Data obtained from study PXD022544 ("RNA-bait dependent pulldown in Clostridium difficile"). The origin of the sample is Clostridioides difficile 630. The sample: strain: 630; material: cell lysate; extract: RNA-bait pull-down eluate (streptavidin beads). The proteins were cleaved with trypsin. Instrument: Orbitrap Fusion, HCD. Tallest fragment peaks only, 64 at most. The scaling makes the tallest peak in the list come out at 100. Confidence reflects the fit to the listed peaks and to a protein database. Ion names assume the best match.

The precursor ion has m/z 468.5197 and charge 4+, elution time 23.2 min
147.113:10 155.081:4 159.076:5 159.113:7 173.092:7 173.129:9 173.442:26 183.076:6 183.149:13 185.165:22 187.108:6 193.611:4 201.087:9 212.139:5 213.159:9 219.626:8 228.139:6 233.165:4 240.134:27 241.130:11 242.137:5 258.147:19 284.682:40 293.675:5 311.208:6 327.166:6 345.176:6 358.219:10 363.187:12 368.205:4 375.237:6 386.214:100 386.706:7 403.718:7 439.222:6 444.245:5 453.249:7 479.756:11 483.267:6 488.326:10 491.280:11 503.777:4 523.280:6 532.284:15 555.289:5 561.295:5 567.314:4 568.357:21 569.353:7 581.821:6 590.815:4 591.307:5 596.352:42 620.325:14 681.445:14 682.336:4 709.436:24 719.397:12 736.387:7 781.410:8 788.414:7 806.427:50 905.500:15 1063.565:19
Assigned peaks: 147.113: y1 | 363.187: y3 | 491.280: y4 | 620.325: y5 | 719.397: y6 | 806.427: y7 | 403.718: y7^2 | 905.500: y8 | 453.249: y8^2 | 503.777: y9^2 | 1063.565: y10 | 532.284: y10^2 | 581.821: y11^2 | 386.214: b3 | 193.611: b3^2 | 483.267: b4 | 242.137: b4^2 | 596.352: b5 | 709.436: b6 | 258.147: y2-18 | 345.176: y3-18 | 173.092: y3-18^2 | 788.414: y7-18 | 444.245: y8-18^2 | 523.280: y10-18^2 | 241.130: b2-17 | 368.205: b3-18 | 358.219: a3 | 568.357: a5 | 681.445: a6 | 159.076: internal-GT | 159.113: internal-VS-28 | 185.165: internal-LV-28 | 187.108: internal-VS | 213.159: internal-LV
Peptide call: TRQPILVGTVSVEKSEK (prob. 0.99)
PTMs: none
Molecular formula: C81H143N23O27
Theoretical neutral mass: 1870.0524 Da
Precursor error: -1.4 ppm
Intensity explained: 67%
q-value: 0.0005
Protein match: Protein translocase subunit SecA 2 (secA2, Q183M9)
Location: 427-443
Species: Clostridioides difficile
Stretches of unproven order: T1-Q3, S15-E16